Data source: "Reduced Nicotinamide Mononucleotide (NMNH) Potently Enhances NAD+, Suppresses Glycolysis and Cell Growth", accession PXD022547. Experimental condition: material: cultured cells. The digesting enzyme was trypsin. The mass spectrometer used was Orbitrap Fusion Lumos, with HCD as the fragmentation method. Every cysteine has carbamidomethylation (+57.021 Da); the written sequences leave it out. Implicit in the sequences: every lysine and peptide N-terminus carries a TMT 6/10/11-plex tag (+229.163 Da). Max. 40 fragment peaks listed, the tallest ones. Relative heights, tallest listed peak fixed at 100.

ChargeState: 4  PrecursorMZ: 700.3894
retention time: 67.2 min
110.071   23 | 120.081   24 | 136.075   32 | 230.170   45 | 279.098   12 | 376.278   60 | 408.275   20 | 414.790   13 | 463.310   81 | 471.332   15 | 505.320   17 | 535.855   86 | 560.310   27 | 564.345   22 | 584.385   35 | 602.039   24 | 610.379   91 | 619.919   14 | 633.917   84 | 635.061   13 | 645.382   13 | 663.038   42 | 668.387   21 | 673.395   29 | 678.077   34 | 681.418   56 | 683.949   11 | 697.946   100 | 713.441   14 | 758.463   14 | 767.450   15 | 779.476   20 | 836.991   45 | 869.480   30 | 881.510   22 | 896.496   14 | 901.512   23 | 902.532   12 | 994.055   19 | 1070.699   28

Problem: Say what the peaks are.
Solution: 120.081 [imm F], 136.075 [imm Y], 230.170 [tag ion], 279.098 [internal-YD], 376.278 [y1], 414.790 [b3++], 463.310 [y2], 471.332 [b4++], 535.855 [b5++], 584.385 [b6++], 610.379 [y3], 633.917 [b7++], 681.418 [y4], 697.946 [b8++], 779.476 [b9++], 836.991 [b10++], 869.480 [y6], 901.512 [b11++], 994.055 [b13++], 1070.699 [b5]

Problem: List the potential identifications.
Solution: KQLIEPVQYDEQGMAFSK
Confidence: almost certain
Other possibilities: none in contention

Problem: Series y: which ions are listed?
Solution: y1, y2, y3, y4 and y6.

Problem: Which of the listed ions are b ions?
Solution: b3, b4, b5, b6, b7, b8, b9, b10, b11 and b13.